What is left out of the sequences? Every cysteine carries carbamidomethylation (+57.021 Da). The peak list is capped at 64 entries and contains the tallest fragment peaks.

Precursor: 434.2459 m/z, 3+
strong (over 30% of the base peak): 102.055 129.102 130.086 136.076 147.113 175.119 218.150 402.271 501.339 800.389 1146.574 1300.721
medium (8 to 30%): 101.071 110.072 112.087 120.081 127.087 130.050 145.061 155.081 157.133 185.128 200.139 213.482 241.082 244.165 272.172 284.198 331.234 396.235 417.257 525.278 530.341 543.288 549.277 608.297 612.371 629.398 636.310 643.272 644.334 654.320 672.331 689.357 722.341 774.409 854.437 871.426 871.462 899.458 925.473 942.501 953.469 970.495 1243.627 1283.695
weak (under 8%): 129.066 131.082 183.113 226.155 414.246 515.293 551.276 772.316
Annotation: y1-H2O at 129.10, y1 at 147.11, y1-NH3 at 130.09, imm. E at 102.06, y2 at 218.15, y4 at 402.27, precursor at 1300.72, b6 at 800.39, y5 at 501.34, b8 at 970.50, a7 at 871.46, b4-H2O at 525.28, b5 at 672.33, y3 at 331.23, b3-H2O at 396.24, a8 at 942.50, a5 at 644.33, y2-H2O at 200.14, b8-NH3 at 953.47, y6-NH3 at 612.37, b5-H2O at 654.32, b4 at 543.29, VAL internal at 284.20, imm. Q at 101.07, y6 at 629.40, b7 at 899.46, imm. R-NH3 at 112.09, a4 at 515.29, b3 at 414.25
Sequence: RKEEEQVALAK
Probability correct: 0.99
Mods: none
Chemical formula: C55H97N17O19
Calculated mass: 1299.7147 Da
Intensity explained: 60%
Bond coverage: 8 of 10
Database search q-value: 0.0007
Order taken from the database: R1-E3

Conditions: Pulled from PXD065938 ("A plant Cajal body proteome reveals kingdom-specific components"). The sample is from Nicotiana benthamiana. The sample: material: leaf; extract: streptavidin-enriched biotinylated proteins; treatment: biotin labelling; method: Q Exactive HF, top7; pooled peak list. Protease used: trypsin. The software merged each recognised isotope cluster into one peak at charge 1.